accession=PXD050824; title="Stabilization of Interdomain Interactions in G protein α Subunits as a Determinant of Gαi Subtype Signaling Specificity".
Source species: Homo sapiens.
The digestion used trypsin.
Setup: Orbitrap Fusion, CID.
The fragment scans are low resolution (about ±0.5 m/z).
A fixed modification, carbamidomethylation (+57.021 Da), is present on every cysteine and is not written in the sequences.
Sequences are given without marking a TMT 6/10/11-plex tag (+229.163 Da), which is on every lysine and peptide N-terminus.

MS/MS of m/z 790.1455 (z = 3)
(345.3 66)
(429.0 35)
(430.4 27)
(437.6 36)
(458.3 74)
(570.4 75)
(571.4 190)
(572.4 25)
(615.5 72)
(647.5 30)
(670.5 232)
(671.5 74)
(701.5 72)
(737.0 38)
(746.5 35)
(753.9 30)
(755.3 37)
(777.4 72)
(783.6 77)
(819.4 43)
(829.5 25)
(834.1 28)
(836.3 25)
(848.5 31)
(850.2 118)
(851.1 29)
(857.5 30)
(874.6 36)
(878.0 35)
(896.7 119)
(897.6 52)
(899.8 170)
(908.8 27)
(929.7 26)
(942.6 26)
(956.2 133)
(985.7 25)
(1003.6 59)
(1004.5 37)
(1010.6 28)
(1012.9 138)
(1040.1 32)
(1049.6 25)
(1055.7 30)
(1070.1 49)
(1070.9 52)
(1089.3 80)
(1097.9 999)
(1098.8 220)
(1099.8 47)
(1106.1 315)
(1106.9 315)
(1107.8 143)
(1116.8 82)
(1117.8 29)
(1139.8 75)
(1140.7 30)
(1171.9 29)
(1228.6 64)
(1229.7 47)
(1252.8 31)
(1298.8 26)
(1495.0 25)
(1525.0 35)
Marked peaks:
647.5	y3
746.5	y4
874.6	y5
1003.6	y6
1116.8	y7
615.5	y8++
737.0	y10++
850.2	y12++
899.8	y13++
956.2	y14++
1012.9	y15++
345.3	b1
458.3	b2
571.4	b3
670.5	b4
783.6	b5
896.7	b6
1010.6	b7
1139.8	b8
570.4	b8++
1252.8	b9
1495.0	b11
1097.9	b15++
857.5	y5-NH3
985.7	y6-H2O
430.4	a2
572.4	b3 isotope
671.5	b4 isotope
897.6	b6 isotope
1004.5	y6 isotope
1117.8	y7 isotope
1140.7	b8 isotope
Matches:
1. DLLVLLNEILEQVKDR, very strong
Modifications: only the fixed ones | Backbone bonds with an ion: 14 of 15 | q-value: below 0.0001